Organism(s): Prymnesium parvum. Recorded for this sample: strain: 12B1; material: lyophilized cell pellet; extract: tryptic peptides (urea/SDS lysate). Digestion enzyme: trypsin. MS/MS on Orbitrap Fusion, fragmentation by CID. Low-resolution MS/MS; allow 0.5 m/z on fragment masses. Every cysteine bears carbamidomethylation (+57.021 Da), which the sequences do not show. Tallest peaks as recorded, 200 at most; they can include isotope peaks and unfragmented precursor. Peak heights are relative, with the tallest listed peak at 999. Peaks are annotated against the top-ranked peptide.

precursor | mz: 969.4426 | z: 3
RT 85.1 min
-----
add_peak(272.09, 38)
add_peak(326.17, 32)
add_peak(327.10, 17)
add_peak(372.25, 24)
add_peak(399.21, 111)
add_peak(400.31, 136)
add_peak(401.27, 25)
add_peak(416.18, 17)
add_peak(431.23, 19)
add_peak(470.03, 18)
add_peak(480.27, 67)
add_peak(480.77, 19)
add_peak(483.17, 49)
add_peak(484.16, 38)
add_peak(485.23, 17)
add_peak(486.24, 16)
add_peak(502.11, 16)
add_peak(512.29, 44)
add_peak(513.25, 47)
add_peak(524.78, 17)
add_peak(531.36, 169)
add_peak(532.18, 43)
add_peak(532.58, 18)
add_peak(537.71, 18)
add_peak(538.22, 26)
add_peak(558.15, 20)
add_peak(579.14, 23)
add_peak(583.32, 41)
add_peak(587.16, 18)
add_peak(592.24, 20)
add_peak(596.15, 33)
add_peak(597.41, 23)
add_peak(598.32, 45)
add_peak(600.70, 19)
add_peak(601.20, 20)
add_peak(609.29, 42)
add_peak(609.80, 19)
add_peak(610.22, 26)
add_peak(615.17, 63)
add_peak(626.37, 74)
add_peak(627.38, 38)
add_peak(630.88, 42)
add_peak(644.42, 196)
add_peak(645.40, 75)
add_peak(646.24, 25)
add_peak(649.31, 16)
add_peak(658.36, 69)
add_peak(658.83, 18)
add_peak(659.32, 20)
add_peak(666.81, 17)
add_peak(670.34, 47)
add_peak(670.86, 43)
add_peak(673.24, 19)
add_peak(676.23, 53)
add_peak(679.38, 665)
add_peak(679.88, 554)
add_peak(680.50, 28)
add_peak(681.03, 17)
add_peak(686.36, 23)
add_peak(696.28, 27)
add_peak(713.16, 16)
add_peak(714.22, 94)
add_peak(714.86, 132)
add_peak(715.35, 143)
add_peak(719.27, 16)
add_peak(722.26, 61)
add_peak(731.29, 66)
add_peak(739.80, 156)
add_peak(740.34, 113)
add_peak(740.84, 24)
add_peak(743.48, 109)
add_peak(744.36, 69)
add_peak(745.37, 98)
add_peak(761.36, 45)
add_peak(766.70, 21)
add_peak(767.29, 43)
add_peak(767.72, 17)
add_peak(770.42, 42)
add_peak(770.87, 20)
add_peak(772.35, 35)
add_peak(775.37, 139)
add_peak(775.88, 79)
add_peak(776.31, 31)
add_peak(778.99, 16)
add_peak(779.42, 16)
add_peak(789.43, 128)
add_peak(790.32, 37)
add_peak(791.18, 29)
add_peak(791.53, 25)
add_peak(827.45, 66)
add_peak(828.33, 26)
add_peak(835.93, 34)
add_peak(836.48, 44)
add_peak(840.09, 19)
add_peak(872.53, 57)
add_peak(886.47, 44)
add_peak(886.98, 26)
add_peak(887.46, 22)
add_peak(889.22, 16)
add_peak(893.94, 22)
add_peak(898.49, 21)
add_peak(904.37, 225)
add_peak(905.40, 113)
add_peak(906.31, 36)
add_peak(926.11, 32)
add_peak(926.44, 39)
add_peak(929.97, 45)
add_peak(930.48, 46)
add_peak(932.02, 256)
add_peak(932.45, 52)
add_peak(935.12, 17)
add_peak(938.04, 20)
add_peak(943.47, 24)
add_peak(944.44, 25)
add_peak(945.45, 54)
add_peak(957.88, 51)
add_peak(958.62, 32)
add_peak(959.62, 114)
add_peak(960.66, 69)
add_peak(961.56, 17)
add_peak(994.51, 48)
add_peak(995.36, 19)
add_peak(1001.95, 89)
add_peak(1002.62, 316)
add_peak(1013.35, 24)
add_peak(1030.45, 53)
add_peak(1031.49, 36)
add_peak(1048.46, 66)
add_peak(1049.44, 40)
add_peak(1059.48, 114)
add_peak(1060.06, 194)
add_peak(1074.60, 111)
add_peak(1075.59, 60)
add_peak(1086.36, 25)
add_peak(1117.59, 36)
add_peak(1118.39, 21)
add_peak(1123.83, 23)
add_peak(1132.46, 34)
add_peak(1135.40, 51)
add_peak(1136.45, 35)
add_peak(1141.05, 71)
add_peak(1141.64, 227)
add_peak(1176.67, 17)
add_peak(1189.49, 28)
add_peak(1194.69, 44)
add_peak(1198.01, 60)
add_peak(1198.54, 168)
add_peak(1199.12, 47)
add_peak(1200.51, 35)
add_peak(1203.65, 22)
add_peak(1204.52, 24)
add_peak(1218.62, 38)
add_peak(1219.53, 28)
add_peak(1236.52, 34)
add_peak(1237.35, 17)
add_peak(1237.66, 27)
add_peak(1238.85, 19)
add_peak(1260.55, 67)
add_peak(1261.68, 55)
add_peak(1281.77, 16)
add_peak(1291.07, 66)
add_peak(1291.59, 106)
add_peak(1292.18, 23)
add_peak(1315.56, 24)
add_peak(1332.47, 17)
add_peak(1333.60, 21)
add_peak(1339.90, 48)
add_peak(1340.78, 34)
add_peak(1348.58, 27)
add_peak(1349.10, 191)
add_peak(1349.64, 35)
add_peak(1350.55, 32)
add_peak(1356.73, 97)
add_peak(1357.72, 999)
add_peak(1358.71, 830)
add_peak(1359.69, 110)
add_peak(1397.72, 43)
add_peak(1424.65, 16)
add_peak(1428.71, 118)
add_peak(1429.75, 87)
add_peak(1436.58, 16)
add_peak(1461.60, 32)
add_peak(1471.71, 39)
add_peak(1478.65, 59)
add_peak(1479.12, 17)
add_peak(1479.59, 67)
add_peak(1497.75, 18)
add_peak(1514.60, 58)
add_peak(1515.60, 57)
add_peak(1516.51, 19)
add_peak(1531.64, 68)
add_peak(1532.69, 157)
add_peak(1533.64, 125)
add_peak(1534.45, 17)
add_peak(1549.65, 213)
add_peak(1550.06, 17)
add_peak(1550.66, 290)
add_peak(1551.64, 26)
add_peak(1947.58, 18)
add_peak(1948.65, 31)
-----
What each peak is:
y3: 400.31
y4: 531.36
y5: 644.42
y6: 743.48
y7: 872.53
y8: 959.62
y9: 1074.60
y10: 1203.65
y12: 1357.72
y12++: 679.38
y13: 1428.71
y13++: 715.35
y15++: 835.93
y17++: 929.97
y19++: 1001.95
y20++: 1059.48
y21++: 1141.05
y22++: 1198.54
y23++: 1291.07
y24++: 1349.10
y25+++: 932.02
b3: 326.17
b4: 512.29
b6: 789.43
b7: 904.37
b9: 1048.46
b11: 1236.52
b13: 1478.65
b13++: 739.80
b14: 1549.65
b14++: 775.37
b5-NH3: 609.29
b6-NH3: 772.35
b8-H2O: 943.47
b8-NH3: 944.44
b9-H2O: 1030.45
b12-NH3: 1333.60
b14-H2O: 1531.64
b14-NH3: 1532.69
y3 iso1: 401.27
y4 iso1: 532.18
y5 iso1: 645.40
y6 iso1: 744.36
b6 iso1: 790.32
b7 iso1: 905.40
y8 iso1: 960.66
b9 iso1: 1049.44
y9 iso1: 1075.59
b11 iso1: 1237.35
y12 iso1: 1358.71
y13 iso1: 1429.75
b14-NH3 iso1: 1533.64
Proposed peptide: LPDWNYDGSSTNQAPGEDSEVIMKPR [99%]
Chemical formula: C124H188N34O45S
Theoretical neutral mass: 2905.3189 Da
Error: -4.4 ppm
Explained intensity: 51%
Bonds covered: 19 of 25
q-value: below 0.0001
From protein: Glutamine synthetase (AB1Y20_018970, A0AB34JR10)
Protein's organism: Prymnesium parvum
Observed mass: 2905.306 Da
Order taken from the database: G8-S9, S10-T11, N12-Q13, P15-G16, K24-R26